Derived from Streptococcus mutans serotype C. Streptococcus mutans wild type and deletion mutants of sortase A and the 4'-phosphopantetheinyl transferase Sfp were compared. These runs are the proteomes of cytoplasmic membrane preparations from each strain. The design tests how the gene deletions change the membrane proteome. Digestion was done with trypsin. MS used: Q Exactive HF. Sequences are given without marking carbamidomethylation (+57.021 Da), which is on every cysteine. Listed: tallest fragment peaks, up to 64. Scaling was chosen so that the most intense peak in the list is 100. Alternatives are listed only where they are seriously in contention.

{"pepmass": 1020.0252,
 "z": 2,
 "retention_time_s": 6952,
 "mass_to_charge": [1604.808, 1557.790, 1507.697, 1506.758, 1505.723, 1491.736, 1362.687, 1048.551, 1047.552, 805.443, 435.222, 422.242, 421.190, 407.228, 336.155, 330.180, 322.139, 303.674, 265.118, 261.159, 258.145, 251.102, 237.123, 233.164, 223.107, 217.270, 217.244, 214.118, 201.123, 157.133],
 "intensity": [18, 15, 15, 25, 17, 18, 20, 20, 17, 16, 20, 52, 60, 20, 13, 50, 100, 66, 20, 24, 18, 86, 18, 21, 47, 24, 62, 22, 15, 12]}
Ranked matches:
1) SYAILEDSLNQAQAIFQK (0.90)
Mods: none | Molecular formula: C91H143N23O30 | Theoretical neutral mass: 2038.0371 Da | Precursor mass error: -0.6 ppm | Explained intensity: 55% | Protein match: Farnesyl diphosphate synthase (IGS65_005055, A0AAX1JZF5) | Location: 249-266 | Species: Streptococcus mutans | Order not fixed by the main ion series: S1-Y2, D7-L9, N10-Q11, A12-I15, F16-K18
Fragment matches: b3 at 322.139 | b2 at 251.102 | y3 at 422.242 | a2 at 223.107 | int. IF at 261.159 | int. IF-CO at 233.164 | y12 at 1362.687 | y9 isotope at 1048.551 | b4 at 435.222 | a4 at 407.228 | y14 at 1604.808 | y2-NH3 at 258.145 | y13 at 1491.736 | y9 at 1047.552 | y7 at 805.443 | int. SL at 201.123